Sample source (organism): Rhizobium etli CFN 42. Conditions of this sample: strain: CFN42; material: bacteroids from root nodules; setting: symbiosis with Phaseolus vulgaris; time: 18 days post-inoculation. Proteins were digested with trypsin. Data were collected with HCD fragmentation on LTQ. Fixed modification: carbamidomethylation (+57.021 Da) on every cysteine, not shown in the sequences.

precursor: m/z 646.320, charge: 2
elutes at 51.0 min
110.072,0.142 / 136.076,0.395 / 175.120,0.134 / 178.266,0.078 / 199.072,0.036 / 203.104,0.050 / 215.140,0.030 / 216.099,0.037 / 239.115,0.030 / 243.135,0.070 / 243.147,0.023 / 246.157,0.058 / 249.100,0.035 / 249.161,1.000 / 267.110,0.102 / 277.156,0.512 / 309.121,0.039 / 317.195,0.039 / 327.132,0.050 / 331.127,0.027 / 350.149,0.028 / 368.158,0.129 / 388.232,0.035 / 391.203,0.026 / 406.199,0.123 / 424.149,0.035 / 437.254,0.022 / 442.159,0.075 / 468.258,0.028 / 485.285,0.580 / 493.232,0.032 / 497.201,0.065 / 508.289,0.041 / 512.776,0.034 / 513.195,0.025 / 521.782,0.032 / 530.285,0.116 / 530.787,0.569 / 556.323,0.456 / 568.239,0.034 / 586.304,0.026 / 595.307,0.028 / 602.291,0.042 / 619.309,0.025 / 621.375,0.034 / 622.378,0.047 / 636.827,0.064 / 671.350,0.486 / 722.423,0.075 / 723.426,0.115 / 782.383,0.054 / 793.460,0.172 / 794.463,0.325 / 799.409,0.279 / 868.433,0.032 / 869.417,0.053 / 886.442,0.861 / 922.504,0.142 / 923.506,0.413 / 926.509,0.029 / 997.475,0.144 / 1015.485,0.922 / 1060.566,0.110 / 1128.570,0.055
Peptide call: YLESQDAPAAAR, firm, 99%
Formula: C55H86N16O20; Calculated monoisotopic mass: 1290.6204 Da; Matched intensity: 65%; Backbone bonds with an ion: 11 of 11; Protein match: 2-dehydro-3-deoxygluconokinase protein (kdgK, Q2K5L8); Location: 257-268; Measured neutral mass: 1290.625 Da; Order taken from the database: none
Fragment assignments:
110.072,0.142 [none] / 136.076,0.395 [Y immonium] / 175.120,0.134 [y1] / 178.266,0.078 [none] / 199.072,0.036 [none] / 203.104,0.050 [none] / 215.140,0.030 [int(LE-CO)] / 216.099,0.037 [int(SQ)] / 239.115,0.030 [none] / 243.135,0.070 [int(LE)] / 243.147,0.023 [none] / 246.157,0.058 [y2] / 249.100,0.035 [none] / 249.161,1.000 [a2] / 267.110,0.102 [none] / 277.156,0.512 [b2] / 309.121,0.039 [none] / 317.195,0.039 [y3] / 327.132,0.050 [none] / 331.127,0.027 [int(SQD)] / 350.149,0.028 [none] / 368.158,0.129 [none] / 388.232,0.035 [y4] / 391.203,0.026 [y8-H2O^2+] / 406.199,0.123 [b3] / 424.149,0.035 [none] / 437.254,0.022 [none] / 442.159,0.075 [none] / 468.258,0.028 [y5-NH3] / 485.285,0.580 [y5] / 493.232,0.032 [b4] / 497.201,0.065 [none] / 508.289,0.041 [none] / 512.776,0.034 [none] / 513.195,0.025 [none] / 521.782,0.032 [none] / 530.285,0.116 [none] / 530.787,0.569 [none] / 556.323,0.456 [y6] / 568.239,0.034 [none] / 586.304,0.026 [none] / 595.307,0.028 [none] / 602.291,0.042 [none] / 619.309,0.025 [none] / 621.375,0.034 [none] / 622.378,0.047 [none] / 636.827,0.064 [none] / 671.350,0.486 [y7] / 722.423,0.075 [none] / 723.426,0.115 [none] / 782.383,0.054 [y8-NH3] / 793.460,0.172 [none] / 794.463,0.325 [none] / 799.409,0.279 [y8] / 868.433,0.032 [y9-H2O] / 869.417,0.053 [y9-NH3] / 886.442,0.861 [y9] / 922.504,0.142 [none] / 923.506,0.413 [none] / 926.509,0.029 [none] / 997.475,0.144 [y10-H2O] / 1015.485,0.922 [y10] / 1060.566,0.110 [none] / 1128.570,0.055 [y11]
Probably mixed in: TEHEATLAYVR, 2+, precursor 645.33. Ions: b3 = 368.158, y3 = 437.254, b4 = 497.201, y4 = 508.289, b5 = 568.239, y5 = 621.375, y6 = 722.423, y7 = 793.460, y8 = 922.504